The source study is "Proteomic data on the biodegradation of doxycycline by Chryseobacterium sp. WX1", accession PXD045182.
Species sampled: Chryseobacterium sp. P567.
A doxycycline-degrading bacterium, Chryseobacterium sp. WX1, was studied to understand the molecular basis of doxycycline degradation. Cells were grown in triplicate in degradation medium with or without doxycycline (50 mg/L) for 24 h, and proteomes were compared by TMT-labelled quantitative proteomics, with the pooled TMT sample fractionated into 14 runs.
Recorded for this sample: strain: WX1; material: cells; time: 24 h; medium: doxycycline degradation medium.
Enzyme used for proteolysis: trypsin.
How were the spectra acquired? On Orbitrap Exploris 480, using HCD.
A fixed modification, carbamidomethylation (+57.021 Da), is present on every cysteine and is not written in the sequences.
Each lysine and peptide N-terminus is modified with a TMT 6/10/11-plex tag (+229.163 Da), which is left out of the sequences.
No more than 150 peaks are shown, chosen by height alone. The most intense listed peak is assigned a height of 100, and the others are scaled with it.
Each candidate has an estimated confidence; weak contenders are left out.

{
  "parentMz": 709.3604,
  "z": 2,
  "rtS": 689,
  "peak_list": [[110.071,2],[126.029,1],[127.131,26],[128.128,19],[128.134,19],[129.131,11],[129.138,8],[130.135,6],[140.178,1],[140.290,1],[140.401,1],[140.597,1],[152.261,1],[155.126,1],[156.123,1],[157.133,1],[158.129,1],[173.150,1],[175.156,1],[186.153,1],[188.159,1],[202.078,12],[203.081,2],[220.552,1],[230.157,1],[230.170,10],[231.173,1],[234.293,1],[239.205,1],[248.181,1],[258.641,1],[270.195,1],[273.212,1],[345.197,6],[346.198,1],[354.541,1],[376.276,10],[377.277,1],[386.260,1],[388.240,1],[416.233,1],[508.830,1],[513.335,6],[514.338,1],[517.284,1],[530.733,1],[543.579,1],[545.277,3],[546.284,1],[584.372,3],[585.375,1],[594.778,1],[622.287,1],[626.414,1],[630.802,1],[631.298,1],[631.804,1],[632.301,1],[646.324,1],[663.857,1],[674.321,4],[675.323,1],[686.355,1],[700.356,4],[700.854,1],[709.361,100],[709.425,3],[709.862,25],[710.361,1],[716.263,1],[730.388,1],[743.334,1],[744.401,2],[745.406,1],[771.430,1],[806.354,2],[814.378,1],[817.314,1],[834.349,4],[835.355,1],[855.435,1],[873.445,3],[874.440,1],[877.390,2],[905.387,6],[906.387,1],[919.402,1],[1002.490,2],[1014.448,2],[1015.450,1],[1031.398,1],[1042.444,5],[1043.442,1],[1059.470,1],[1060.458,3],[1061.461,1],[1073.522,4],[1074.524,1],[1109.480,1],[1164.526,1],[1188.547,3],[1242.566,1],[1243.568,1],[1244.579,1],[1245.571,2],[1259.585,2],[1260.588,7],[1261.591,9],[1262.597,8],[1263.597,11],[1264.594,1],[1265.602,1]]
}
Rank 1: DAEECAHK
Match confidence: 0.99
Modified residues: only the fixed ones; Chemical formula: C53[13C]8H98N14[15N]2O20S; Calculated monoisotopic mass: 1416.7073 Da; Error: -0.7 ppm; Bond coverage: 7 of 7
Peak identities: [(376.276, "y1"), (513.335, "y2"), (584.372, "y3"), (744.401, "y4"), (873.445, "y5"), (1002.490, "y6"), (1073.522, "y7"), (345.197, "b1"), (416.233, "b2"), (545.277, "b3"), (674.321, "b4"), (834.349, "b5"), (905.387, "b6"), (1042.444, "b7"), (855.435, "y5-H2O"), (388.240, "a2"), (517.284, "a3"), (646.324, "a4"), (806.354, "a5"), (877.390, "a6"), (1014.448, "a7"), (700.356, "prec-H2O++"), (709.361, "prec++"), (110.071, "H immonium"), (230.170, "intact tag"), (127.131, "tag reporter"), (128.128, "tag reporter"), (128.134, "tag reporter"), (129.131, "tag reporter"), (129.138, "tag reporter"), (130.135, "tag reporter"), (231.173, "intact tag isotope"), (346.198, "b1 isotope"), (377.277, "y1 isotope"), (514.338, "y2 isotope"), (546.284, "b3 isotope"), (585.375, "y3 isotope"), (675.323, "b4 isotope"), (700.854, "prec-H2O++ isotope"), (709.862, "prec++ isotope"), (710.361, "prec++ 2nd isotope"), (745.406, "y4 isotope"), (835.355, "b5 isotope"), (906.387, "b6 isotope"), (1015.450, "a7 isotope"), (1043.442, "b7 isotope"), (1074.524, "y7 isotope")]